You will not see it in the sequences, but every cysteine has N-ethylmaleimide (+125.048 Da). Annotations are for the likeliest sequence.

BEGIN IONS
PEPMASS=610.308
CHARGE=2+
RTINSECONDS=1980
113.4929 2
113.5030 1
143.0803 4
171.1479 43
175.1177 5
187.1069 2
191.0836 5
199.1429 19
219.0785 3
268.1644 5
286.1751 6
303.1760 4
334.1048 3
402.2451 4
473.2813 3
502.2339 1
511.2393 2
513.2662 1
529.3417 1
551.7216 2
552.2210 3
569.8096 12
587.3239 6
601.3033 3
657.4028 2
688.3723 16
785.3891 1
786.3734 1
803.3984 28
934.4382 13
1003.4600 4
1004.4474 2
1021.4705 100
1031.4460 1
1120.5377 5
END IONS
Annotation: [(175.1177, "y1"), (303.1760, "y2"), (402.2451, "y3"), (473.2813, "y4"), (587.3239, "y5"), (688.3723, "y6"), (803.3984, "y7"), (934.4382, "y8"), (1021.4705, "y9"), (511.2393, "y9^2"), (1120.5377, "y10"), (199.1429, "b2"), (286.1751, "b3"), (785.3891, "y7-18"), (786.3734, "y7-17"), (1003.4600, "y9-18"), (1004.4474, "y9-17"), (502.2339, "y9-18^2"), (268.1644, "b3-18"), (171.1479, "a2"), (601.3033, "prec-18^2"), (187.1069, "int(VS)"), (191.0836, "int(SM-28)"), (219.0785, "int(SM)"), (334.1048, "int(SMD)")]
Possible sequences:
1) VVSMDTNAVQR, confident
Modified residues: none
Calculated monoisotopic mass: 1218.6027 Da
Intensity explained: 90%
Cleavages seen: 10 of 10
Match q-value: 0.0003
Precursor neutral mass: 1218.601 Da
Residues whose order the peaks leave open: none

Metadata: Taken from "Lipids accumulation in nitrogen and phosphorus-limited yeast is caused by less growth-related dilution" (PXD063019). Species listed for the study: Yarrowia lipolytica and Rhodotorula toruloides. Experimental condition: strain: IFO0880; material: cells; method: label-free data-dependent acquisition, Orbitrap Fusion Lumos. enzyme=trypsin. How were the ions fragmented? By HCD.